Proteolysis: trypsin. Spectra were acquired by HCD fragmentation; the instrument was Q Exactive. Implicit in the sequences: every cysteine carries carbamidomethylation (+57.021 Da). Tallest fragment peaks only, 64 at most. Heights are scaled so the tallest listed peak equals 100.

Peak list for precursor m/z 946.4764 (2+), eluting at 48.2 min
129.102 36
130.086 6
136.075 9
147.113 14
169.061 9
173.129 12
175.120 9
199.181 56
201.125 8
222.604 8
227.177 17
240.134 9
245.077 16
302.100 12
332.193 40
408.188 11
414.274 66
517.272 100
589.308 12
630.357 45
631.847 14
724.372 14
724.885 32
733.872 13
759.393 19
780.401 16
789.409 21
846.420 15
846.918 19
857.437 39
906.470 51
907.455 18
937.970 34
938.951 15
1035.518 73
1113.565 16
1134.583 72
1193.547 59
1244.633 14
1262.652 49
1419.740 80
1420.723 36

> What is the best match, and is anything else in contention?
SLDEGQKVEFEIGQGQK [99%]

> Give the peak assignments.
129.102 y1-H2O
130.086 y1-NH3
147.113 y1
173.129 a2
201.125 b2
245.077 internal DE
302.100 internal DEG
332.193 y3
517.272 y5
630.357 y6
631.847 y11 2+
724.372 y13 2+
759.393 y7
780.401 y14-NH3 2+
846.420 y15 2+
846.918 y15 2+ M+1
857.437 b8
906.470 y8
937.970 prec-NH3 2+
1035.518 y9
1134.583 y10
1262.652 y11